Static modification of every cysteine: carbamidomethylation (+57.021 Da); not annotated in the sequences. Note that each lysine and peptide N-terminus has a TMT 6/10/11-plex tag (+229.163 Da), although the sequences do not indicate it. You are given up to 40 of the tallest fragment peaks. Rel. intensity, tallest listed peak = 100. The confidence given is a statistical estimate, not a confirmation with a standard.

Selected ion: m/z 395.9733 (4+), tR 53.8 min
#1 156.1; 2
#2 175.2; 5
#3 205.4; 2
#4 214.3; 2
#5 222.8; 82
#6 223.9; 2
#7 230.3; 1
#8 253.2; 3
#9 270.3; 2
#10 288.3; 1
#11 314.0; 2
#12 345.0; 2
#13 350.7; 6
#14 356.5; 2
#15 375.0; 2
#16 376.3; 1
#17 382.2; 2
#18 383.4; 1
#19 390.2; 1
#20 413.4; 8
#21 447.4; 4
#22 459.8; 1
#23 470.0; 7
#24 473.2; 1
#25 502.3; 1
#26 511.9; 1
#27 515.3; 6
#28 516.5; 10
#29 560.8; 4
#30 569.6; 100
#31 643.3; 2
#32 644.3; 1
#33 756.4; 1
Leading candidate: VADQIHEDLRR (confident, 99%)
PTMs: only the fixed ones
Calculated mass: 1579.8633 Da
Mass error: +0.5 ppm
Bond coverage: 5 of 10
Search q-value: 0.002
Neutral mass: 1579.864 Da
Fragment annotation: 175.2 [y1] | 222.8 [y3 2+] | 382.2 [b2-H2O] | 413.4 [y6 2+] | 447.4 [b6 2+] | 515.3 [b3] | 569.6 [b8 2+]

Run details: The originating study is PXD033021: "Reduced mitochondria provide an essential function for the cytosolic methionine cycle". Species: Paratrimastix pyriformis. Sample details: material: cells; tmt channels: differential centrifugation subcellular fractions (LOPIT). The digest was prepared with trypsin. Which instrument and fragmentation? Orbitrap Fusion and CID. Fragments were measured at unit resolution, so match them within 0.5 m/z.